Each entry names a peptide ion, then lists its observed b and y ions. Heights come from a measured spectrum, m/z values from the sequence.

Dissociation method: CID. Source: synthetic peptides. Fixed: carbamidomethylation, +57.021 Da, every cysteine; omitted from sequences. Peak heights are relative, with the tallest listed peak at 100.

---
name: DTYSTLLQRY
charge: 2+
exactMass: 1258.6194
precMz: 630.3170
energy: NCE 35
mz: [182.0812, 217.0819, 338.1823, 380.1452, 397.2320, 466.2408, 467.1772, 522.2797, 539.7800, 568.2249, 572.8035, 579.3250, 681.3090, 692.4090, 793.4567, 794.3931, 880.4887, 922.4517, 1043.5520, 1078.5527]
rel_int: [3, 1, 27, 5, 1, 37, 13, 50, 100, 3, 1, 48, 22, 19, 14, 27, 20, 13, 7, 23]
label: ["y1", "b2", "y2", "b3", "y6^2", "y3", "b4", "y8^2", "b9^2", "b5", "y9^2", "y4", "b6", "y5", "y6", "b7", "y7", "b8", "y8", "b9"]

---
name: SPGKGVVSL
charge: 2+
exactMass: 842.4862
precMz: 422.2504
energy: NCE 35
mz: [132.1019, 185.0921, 214.1186, 219.1339, 242.1135, 263.6528, 313.1870, 318.2024, 356.7030, 370.2085, 378.7343, 427.2299, 474.2922, 526.2984, 602.3872, 625.3668, 659.4086, 712.3988, 756.4614]
rel_int: [12, 7, 1, 65, 1, 1, 3, 12, 19, 7, 34, 1, 2, 21, 1, 100, 24, 38, 1]
label: ["y1", "b2", "b5^2", "y2", "b3", "b6^2", "b7^2", "y3", "b8^2", "b4", "y8^2", "b5", "y5", "b6", "y6", "b7", "y7", "b8", "y8"]

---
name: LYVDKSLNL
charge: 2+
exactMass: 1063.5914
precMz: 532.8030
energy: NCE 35
mz: [246.1448, 277.1547, 310.1761, 345.1951, 359.2289, 376.2231, 394.7292, 410.2342, 446.2609, 467.2556, 476.2609, 491.2500, 574.3559, 619.3450, 689.3828, 706.3770, 788.4512, 819.4611, 933.5040, 951.5146]
rel_int: [4, 39, 1, 1, 1, 8, 1, 1, 2, 10, 2, 3, 3, 2, 24, 1, 100, 8, 4, 4]
label: ["y2", "b2", "b5^2", "y6^2", "y3", "b3", "y7^2", "b7^2", "y4", "b8^2", "y8^2", "b4", "y5", "b5", "y6", "b6", "y7", "b7", "b8", "y8"]

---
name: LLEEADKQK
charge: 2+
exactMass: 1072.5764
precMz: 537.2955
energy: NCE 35
mz: [227.1754, 275.1714, 295.1689, 356.2180, 359.6901, 400.2134, 403.2664, 424.2114, 464.2427, 480.7535, 485.2606, 518.2933, 556.2977, 589.3304, 671.3246, 718.3730, 799.4196, 847.4156, 927.4782, 960.4996]
rel_int: [27, 7, 1, 9, 2, 1, 43, 38, 1, 46, 8, 14, 3, 24, 40, 42, 8, 100, 15, 5]
label: ["b2", "y2", "y5^2", "b3", "y6^2", "b7^2", "y3", "y7^2", "b8^2", "y8^2", "b4", "y4", "b5", "y5", "b6", "y6", "b7", "y7", "b8", "y8"]

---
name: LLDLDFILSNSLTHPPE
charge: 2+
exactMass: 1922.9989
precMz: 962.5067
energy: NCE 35
mz: [342.1660, 342.2024, 455.2864, 479.2249, 491.2354, 570.3134, 580.2725, 604.3195, 677.8537, 693.3566, 717.3818, 735.3672, 780.3887, 791.9092, 791.9274, 830.4658, 840.4538, 849.4227, 894.4316, 905.9647, 943.5499, 981.4636, 1030.5819, 1094.5476, 1144.6249, 1207.6317, 1231.6569, 1344.7410, 1354.7002, 1445.7886, 1469.7271, 1582.8112, 1582.8475, 1679.9003, 1697.8381]
rel_int: [54, 54, 4, 23, 2, 12, 23, 10, 1, 25, 34, 1, 61, 7, 7, 79, 7, 8, 50, 12, 69, 100, 23, 84, 21, 34, 22, 17, 20, 20, 12, 48, 48, 2, 2]
label: ["y3", "b3", "b4", "y4", "y9^2", "b5", "y5", "y11^2", "y12^2", "y6", "b6", "y13^2", "y7", "y14^2", "b14^2", "b7", "b15^2", "y15^2", "y8", "y16^2", "b8", "y9", "b9", "y10", "b10", "y11", "b11", "b12", "y12", "b13", "y13", "y14", "b14", "b15", "y15"]

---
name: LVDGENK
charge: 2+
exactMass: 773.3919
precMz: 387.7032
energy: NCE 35
mz: [147.1128, 213.1598, 224.1135, 261.1557, 328.1867, 331.1612, 390.1983, 447.2198, 514.2507, 562.2467, 628.2937, 661.3151]
rel_int: [2, 32, 1, 3, 4, 1, 1, 5, 2, 100, 1, 5]
label: ["y1", "b2", "y4^2", "y2", "b3", "y6^2", "y3", "y4", "b5", "y5", "b6", "y6"]

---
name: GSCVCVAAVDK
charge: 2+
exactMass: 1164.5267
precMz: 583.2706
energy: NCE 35
mz: [252.1448, 262.1397, 305.0914, 361.2082, 404.1598, 432.2453, 503.2824, 511.2439, 554.7599, 564.1905, 602.3508, 663.2589, 734.2960, 762.3815, 805.3331, 861.4499, 904.4016, 1019.4285, 1021.4805]
rel_int: [1, 30, 14, 17, 16, 42, 34, 84, 7, 8, 18, 17, 26, 100, 16, 41, 39, 9, 5]
label: ["y5^2", "y2", "b3", "y3", "b4", "y4", "y5", "y9^2", "y10^2", "b5", "y6", "b6", "b7", "y7", "b8", "y8", "b9", "b10", "y9"]

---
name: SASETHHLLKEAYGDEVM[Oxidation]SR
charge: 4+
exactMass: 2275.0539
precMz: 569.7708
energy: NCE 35
mz: [175.1190, 205.0968, 246.1084, 250.7770, 254.6310, 262.1510, 307.1324, 319.1523, 326.1664, 368.8647, 375.1510, 375.6619, 376.6658, 405.1765, 409.1864, 411.8789, 432.2039, 434.1995, 435.5580, 471.8941, 476.1987, 486.7082, 488.7460, 489.9124, 508.2548, 508.9196, 522.2267, 547.2619, 552.7935, 555.2751, 586.7480, 590.2761, 600.9614, 613.2576, 617.3148, 623.2989, 634.6440, 637.2974, 650.7955, 652.8333, 672.3107, 677.6582, 706.6689, 730.3479, 734.3650, 750.3165, 752.3243, 762.8757, 763.8796, 809.3458, 820.3892, 832.4091, 863.4006, 884.9105, 900.9385, 934.4447, 951.4623, 972.4091, 976.4847, 1043.4463, 1059.4996, 1104.5796, 1172.4888, 1233.6222]
rel_int: [1, 1, 1, 1, 1, 2, 1, 1, 1, 1, 1, 1, 1, 1, 10, 1, 1, 1, 1, 1, 1, 1, 1, 1, 8, 2, 1, 9, 1, 3, 1, 7, 1, 1, 3, 5, 3, 3, 1, 1, 2, 4, 100, 4, 2, 1, 1, 3, 2, 2, 3, 1, 1, 10, 1, 1, 1, 1, 1, 1, 1, 1, 1, 1]
label: ["y1", "y3^2", "b3", "b7^3", "y4^2", "y2", "b6^2", "y5^2", "b9^3", "b10^3", "b4", "b7^2", "y6^2", "y7^2", "y3", "b11^3", "b8^2", "y11^3", "b12^3", "y12^3", "b5", "y8^2", "b9^2", "b13^3", "y4", "b14^3", "y9^2", "b15^3", "b10^2", "y14^3", "y10^2", "b16^3", "y15^3", "b6", "b11^2", "b17^3", "y16^3", "y5", "y11^2", "b12^2", "b18^3", "y17^3", "y18^3", "y19^3", "b13^2", "b7", "y6", "b14^2", "y13^2", "y7", "b15^2", "y14^2", "b8", "b16^2", "y15^2", "b17^2", "y16^2", "y8", "b9", "y9", "y18^2", "b10", "y10", "b11"]

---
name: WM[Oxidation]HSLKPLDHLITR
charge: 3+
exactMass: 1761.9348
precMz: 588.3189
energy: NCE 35
mz: [175.1190, 195.1290, 236.0941, 251.6710, 276.1666, 320.2005, 334.1220, 336.1521, 377.7140, 389.2507, 400.1996, 434.2560, 471.1809, 482.7823, 502.3347, 505.2680, 546.8298, 558.2130, 562.7815, 603.3719, 631.3110, 639.3937, 646.8879, 671.2970, 687.8530, 715.4174, 744.3950, 754.4206, 799.3920, 867.5047, 896.4447, 964.5574, 1009.5288, 1092.6523, 1124.5558, 1205.7365, 1487.7827]
rel_int: [5, 1, 2, 3, 6, 13, 8, 2, 3, 13, 5, 3, 20, 23, 20, 14, 19, 14, 15, 12, 9, 21, 11, 7, 14, 100, 16, 8, 16, 1, 3, 12, 2, 1, 2, 1, 1]
label: ["y1", "y3^2", "b3^2", "y4^2", "y2", "y5^2", "b2", "b5^2", "y6^2", "y3", "b6^2", "y7^2", "b3", "y8^2", "y4", "b8^2", "y9^2", "b4", "b9^2", "y10^2", "b10^2", "y5", "y11^2", "b5", "b11^2", "y12^2", "b12^2", "y6", "b6", "y7", "b7", "y8", "b8", "y9", "b9", "y10", "b12"]

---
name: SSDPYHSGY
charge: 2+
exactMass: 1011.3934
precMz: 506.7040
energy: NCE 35
mz: [175.0713, 182.0812, 239.1026, 290.0983, 326.1347, 344.1403, 362.1585, 387.1510, 416.1670, 419.6719, 463.1880, 463.1936, 550.2144, 626.2569, 687.2733, 723.3097, 774.3053, 831.3268, 838.3366, 925.3687]
rel_int: [12, 7, 2, 25, 5, 1, 13, 2, 3, 40, 10, 10, 3, 5, 7, 100, 2, 8, 56, 2]
label: ["b2", "y1", "y2", "b3", "y3", "b6^2", "y6^2", "b4", "b8^2", "y7^2", "y8^2", "y4", "b5", "y5", "b6", "y6", "b7", "b8", "y7", "y8"]